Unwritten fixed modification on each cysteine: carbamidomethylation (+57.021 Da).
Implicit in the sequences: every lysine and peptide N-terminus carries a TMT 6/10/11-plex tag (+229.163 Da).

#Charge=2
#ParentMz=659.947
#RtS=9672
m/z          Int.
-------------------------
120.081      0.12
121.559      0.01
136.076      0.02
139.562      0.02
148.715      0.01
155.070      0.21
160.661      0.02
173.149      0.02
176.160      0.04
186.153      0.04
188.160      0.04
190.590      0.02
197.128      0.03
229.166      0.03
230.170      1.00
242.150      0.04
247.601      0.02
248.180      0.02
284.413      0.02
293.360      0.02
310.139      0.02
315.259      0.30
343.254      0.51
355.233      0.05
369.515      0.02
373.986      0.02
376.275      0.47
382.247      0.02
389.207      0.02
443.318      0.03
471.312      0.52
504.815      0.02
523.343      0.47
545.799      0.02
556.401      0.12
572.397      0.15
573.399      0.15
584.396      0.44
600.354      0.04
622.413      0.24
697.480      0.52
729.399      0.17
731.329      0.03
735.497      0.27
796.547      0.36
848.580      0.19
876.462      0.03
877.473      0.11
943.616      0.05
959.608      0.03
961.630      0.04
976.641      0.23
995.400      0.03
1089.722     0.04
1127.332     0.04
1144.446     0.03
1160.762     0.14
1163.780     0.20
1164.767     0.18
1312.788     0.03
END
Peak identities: y1 376.275, y2 523.343, y3 622.413, y4 735.497, y5 848.580, y6 976.641, b1 343.254, b2 471.312, b3 584.396, b4 697.480, b5 796.547, b6 943.616, y6-17 959.608, a1 315.259, a2 443.318, a3 556.401, internal QL 242.150, internal QLL 355.233, Imm-F 120.081, cleaved tag 230.170
Matches:
1. IQLLVFK (99%)
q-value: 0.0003
Organism: Homo sapiens
Precursor neutral mass: 1317.879 Da
Order not shown by the fragments: none
Looks chimeric with: IEQEFLTEALPVK [z=3] - y3 572.397, b3 600.354, b4 729.399, b5 876.462

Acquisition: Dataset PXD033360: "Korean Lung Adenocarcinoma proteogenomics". The sample derives from Homo sapiens. Sample conditions: material: lung tissue; clinical group: never-smoker lung adenocarcinoma without EGFR or ALK alteration; extract: tryptic peptides, high-pH reversed-phase fraction, global proteome; fraction: 12. Proteolytic enzyme: trypsin. Which instrument and fragmentation? Q Exactive and HCD.